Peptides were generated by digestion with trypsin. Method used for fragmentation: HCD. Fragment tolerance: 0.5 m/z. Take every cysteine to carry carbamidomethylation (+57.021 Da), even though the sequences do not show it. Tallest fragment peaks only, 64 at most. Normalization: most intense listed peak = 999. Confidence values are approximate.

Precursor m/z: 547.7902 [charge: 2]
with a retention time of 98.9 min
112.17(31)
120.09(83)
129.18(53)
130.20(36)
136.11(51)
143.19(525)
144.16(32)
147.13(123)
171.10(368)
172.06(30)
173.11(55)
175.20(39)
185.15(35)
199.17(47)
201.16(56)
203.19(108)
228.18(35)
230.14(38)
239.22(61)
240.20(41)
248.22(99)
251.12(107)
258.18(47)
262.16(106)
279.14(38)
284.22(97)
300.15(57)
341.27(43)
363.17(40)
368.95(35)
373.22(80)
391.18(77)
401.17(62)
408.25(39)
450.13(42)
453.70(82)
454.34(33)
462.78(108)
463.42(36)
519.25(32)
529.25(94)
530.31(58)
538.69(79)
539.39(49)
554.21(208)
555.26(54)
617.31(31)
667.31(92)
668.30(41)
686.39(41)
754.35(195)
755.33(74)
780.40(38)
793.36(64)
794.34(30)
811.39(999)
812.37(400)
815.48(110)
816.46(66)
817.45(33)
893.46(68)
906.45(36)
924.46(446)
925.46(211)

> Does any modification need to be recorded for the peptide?
No modification to report.

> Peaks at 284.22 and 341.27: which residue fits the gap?
The spacing comes out at 57.05. That corresponds to glycine (G), residue mass 57.02.

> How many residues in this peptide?
10 residues long.

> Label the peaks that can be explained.
y1-H2O+ (129.18) | immonium Y (136.11) | a2+ (143.19) | y1+ (147.13) | b2+ (171.10) | y2+ (262.16) | b3+ (284.22) | b4+ (341.27) | y3-H2O+ (373.22) | y3+ (391.18) | y8-H2O++ (453.70) | y8++ (462.78) | y9++ (519.25) | y4+ (554.21) | y4+ isotope (555.26) | y5+ (667.31) | y5+ isotope (668.30) | b7-H2O+ (686.39) | y6+ (754.35) | y6+ isotope (755.33) | y7-H2O+ (793.36) | y7+ (811.39) | y7+ isotope (812.37) | b8-H2O+ (815.48) | b8-H2O+ isotope (816.46) | y8-H2O+ (906.45) | y8+ (924.46) | y8+ isotope (925.46)

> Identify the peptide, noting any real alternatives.
GLLGSIYEDK
Estimated confidence: 0.99
Also possible: none